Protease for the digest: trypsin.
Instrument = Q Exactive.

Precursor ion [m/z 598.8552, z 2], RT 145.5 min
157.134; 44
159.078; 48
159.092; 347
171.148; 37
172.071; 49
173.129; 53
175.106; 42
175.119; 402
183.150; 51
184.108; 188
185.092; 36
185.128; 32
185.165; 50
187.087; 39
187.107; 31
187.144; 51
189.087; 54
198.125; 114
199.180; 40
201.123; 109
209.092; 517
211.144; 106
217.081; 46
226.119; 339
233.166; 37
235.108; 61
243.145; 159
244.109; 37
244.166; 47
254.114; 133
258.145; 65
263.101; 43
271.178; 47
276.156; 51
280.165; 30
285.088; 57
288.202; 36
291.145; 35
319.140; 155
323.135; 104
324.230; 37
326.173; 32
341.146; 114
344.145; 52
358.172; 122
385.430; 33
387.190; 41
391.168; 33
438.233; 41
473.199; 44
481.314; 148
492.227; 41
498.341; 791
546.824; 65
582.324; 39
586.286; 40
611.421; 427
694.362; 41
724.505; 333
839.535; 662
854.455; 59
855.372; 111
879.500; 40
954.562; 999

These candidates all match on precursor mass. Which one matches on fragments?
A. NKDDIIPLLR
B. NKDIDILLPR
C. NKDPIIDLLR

A; NKDDIIPLLR.

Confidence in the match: 0.99
What each peak is: y1 = 175.119 | y2 = 288.202 | y4 = 498.341 | y5 = 611.421 | y6 = 724.505 | y7 = 839.535 | y8 = 954.562 | b2 = 243.145 | b3 = 358.172 | b4 = 473.199 | b5 = 586.286 | y2-NH3 = 271.178 | y4-NH3 = 481.314 | b2-NH3 = 226.119 | b3-NH3 = 341.146 | int. IP-CO = 183.150 | int. IP = 211.144 | int. IIP = 324.230 | int. DDI = 344.145